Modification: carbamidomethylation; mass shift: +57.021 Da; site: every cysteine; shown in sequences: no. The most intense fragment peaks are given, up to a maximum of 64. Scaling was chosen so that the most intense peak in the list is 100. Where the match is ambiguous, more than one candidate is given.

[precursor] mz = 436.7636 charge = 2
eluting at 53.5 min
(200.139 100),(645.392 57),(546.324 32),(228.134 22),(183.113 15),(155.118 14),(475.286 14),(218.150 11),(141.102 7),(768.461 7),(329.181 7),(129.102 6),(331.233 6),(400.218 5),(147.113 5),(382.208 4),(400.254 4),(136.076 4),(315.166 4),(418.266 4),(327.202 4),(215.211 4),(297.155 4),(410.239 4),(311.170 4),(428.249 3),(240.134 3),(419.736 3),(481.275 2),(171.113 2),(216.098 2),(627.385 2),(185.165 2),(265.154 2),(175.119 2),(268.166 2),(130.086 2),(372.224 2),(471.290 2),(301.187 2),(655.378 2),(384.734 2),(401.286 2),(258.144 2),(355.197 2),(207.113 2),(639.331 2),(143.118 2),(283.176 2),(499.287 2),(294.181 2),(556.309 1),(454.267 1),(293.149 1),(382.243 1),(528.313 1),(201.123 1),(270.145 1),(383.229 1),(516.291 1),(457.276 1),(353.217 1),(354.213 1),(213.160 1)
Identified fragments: 147.113 = y1+ +K, 218.150 = y2+ +A, 331.233 = y3+ +L, 418.266 = y4+ +S, 475.286 = y5+ +G, 546.324 = y6+ +A, 645.392 = y7+ +V, 228.134 = b2+ +NI, 327.202 = b3+ +V, 655.378 = b7+, 129.102 = y1-H2O+, 130.086 = y1-NH3+, 201.123 = y2-NH3+, 400.254 = y4-H2O+, 457.276 = y5-H2O+, 528.313 = y6-H2O+, 265.154 = y6-NH3++, 627.385 = y7-H2O+, 200.139 = a2+, 428.249 = prec-NH3++, 143.118 = VA-CO internal, 171.113 = VA internal, 185.165 = IV-CO internal, 213.160 = IV internal, 216.098 = AGS internal, 240.134 = GSL-H2O internal, 258.144 = GSL internal, 315.166 = VAGS internal, 329.181 = AGSL internal
Potential peptides:
#1 NIVAGSLAK, 99%
Precursor error: -0.1 ppm | Bond coverage: 7 of 8 | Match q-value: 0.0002 | Protein: Phosphoribosylaminoimidazole-succinocarboxamide synthase (purC, B9L8V5) | Order taken from the database: N1-I2

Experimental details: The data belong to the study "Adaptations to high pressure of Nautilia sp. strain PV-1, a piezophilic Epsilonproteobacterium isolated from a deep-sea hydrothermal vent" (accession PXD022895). The material is from Nautilia sp. PV-1. Protease for the digest: trypsin. The measurements were made on Q Exactive HF.